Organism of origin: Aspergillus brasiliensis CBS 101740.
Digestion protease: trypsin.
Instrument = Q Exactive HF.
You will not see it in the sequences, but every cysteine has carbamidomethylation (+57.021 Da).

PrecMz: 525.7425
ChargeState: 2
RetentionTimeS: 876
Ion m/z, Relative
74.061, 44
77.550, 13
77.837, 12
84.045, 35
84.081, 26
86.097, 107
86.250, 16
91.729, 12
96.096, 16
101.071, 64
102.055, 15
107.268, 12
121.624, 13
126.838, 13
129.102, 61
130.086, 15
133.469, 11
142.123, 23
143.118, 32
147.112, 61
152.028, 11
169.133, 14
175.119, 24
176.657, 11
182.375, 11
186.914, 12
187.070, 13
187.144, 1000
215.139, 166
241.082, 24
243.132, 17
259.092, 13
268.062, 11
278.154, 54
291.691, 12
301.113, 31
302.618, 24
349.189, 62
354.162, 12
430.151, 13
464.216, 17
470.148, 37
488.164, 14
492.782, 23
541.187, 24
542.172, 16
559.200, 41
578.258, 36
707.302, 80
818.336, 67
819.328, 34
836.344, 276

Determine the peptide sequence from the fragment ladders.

At charge 2+, a precursor m/z of 525.7425 gives a neutral mass of 1049.470 Da.

y-ion series, C-terminus onward, starting at 19.018 (water plus a proton):
y1 147.112: +128.094 = K
y2 278.154: +131.042 = M
y3 349.189: +71.035 = A
y4 464.216: +115.027 = D
y5 578.258: +114.042 = N
y6 707.302: +129.044 = E
y7 836.344: +129.042 = E
Remainder from the last y ion to MH+: 214.13 = a gap, perhaps L/I + T

Putting the steps together: [214.13]EENDAMK. This is not a full sequence.

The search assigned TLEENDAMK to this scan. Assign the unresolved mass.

214.13 Da is TL, whose residues add up to 214.132.
Its calculated mass is 1049.470 Da, and the precursor gives 1049.470.

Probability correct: 99%
Annotation: a1 at 74.061, imm. E-H2O at 84.045, imm. K-NH3 at 84.081, imm. L/I at 86.097, imm. E at 102.055, y1-H2O at 129.102, y1-NH3 at 130.086, y1 at 147.112, internal DA at 187.070, a2 at 187.144, b2 at 215.139, internal EE-H2O at 241.082, internal LE at 243.132, internal EE at 259.092, y2 at 278.154, internal NDA at 301.113, y3 at 349.189, y4 at 464.216, internal EEND at 488.164, y5 at 578.258, y6 at 707.302, y7-H2O at 818.336, y7 at 836.344